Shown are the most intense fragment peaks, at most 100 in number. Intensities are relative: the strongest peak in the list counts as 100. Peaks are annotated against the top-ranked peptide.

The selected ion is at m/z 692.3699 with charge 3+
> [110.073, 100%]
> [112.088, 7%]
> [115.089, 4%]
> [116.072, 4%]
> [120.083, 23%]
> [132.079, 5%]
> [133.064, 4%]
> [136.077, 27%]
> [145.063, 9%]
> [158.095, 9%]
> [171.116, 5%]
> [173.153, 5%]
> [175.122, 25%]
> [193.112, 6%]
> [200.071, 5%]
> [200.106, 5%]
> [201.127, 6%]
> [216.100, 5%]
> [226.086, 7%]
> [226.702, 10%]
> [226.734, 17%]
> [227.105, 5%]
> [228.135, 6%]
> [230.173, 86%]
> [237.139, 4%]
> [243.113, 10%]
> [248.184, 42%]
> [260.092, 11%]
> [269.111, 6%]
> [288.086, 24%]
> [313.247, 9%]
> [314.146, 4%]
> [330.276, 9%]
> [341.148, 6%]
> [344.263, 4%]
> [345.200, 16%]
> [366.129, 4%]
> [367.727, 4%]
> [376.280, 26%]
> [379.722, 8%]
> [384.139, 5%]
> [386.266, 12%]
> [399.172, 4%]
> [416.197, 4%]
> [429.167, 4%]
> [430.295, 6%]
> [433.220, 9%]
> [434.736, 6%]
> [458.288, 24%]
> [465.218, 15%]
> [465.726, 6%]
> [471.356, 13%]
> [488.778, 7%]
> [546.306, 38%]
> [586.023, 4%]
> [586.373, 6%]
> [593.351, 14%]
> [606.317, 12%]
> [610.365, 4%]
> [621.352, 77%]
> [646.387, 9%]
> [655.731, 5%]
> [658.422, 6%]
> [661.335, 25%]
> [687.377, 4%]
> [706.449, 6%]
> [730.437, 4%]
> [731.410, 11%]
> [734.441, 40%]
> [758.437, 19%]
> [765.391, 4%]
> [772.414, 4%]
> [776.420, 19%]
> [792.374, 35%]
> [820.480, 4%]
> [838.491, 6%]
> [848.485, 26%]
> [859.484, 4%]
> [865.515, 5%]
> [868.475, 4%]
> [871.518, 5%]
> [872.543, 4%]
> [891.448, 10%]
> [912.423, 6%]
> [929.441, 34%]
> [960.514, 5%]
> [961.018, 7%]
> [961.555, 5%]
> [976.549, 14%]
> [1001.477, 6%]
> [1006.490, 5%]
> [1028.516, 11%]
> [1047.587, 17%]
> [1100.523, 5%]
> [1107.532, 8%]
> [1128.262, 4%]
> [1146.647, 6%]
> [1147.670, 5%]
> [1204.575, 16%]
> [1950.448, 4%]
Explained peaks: 175.122 y1 | 433.220 y4 | 546.306 y5 | 661.335 y6 | 792.374 y7 | 929.441 y8 | 465.218 y8++ | 1028.516 y9 | 345.200 b1 | 458.288 b2 | 621.352 b3 | 734.441 b4 | 848.485 b5 | 976.549 b6 | 1047.587 b7 | 1146.647 b8 | 765.391 b11++ | 158.095 y1-NH3 | 416.197 y4-NH3 | 912.423 y8-NH3 | 430.295 a2 | 593.351 a3 | 706.449 a4 | 820.480 a5 | 145.063 int SG | 171.116 int AV | 200.106 int QA | 201.127 int IS | 228.135 int IN | 237.139 int VH | 243.113 int NQ | 269.111 int HM | 314.146 int NQA | 384.139 int HMD | 110.073 imm(H) | 112.088 imm(R-NH3) | 136.077 imm(Y) | 230.173 intact tag | 465.726 y8++ isotope | 1147.670 b8 isotope
Assignment: (tmt)-DLYINQAVHMDISGNR
How sure: confident
Modifications: a TMT 6/10/11-plex tag on the N-terminus; Elemental formula: C86[13C]4H144N25[15N]O28S; Theoretical neutral mass: 2074.0469 Da; Precursor mass error: +19.7 ppm; Explained intensity: 60%; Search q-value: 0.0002; Order taken from the database: S13-N15

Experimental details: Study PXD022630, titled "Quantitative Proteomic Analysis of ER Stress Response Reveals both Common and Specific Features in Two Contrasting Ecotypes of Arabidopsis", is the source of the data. Source species: Arabidopsis thaliana. Recorded for this sample: material: whole seedlings. The sample was digested using trypsin. Measured on Q Exactive (HCD).